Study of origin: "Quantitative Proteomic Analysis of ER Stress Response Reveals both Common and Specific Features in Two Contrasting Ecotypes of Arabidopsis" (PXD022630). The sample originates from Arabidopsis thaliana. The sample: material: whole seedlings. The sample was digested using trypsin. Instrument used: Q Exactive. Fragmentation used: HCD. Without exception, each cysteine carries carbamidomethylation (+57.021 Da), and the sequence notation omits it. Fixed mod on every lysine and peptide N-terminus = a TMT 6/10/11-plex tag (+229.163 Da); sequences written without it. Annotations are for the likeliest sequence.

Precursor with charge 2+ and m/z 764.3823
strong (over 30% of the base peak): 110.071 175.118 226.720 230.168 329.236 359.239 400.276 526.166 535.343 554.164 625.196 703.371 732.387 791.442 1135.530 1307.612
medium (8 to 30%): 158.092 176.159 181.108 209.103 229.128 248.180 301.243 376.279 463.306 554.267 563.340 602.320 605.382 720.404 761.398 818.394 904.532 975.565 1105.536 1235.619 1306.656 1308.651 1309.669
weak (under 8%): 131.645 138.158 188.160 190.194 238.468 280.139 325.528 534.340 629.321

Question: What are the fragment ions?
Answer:
158.092  y1-NH3
175.118  y1
229.128  y2-NH3
230.168  whole tag
301.243  a1
329.236  b1
359.239  y3
400.276  b2
535.343  a3
563.340  b3
602.320  y5
703.371  y6
732.387  precursor-CH4SO(2+)
761.398  b5-CH4SO
818.394  y7
1105.536  b8-CH4SO
1135.530  y10-CH4SO

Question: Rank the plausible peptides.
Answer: VAYM(ox)DTQDIAR
Certainty: 0.99
Alternatives: none in contention

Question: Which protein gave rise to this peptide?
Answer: Protein HIGH CHLOROPHYLL FLUORESCENCE PHENOTYPE 244, chloroplastic (HCF244, O65502), residues 252 to 262; number of other genes with the same peptide: 1.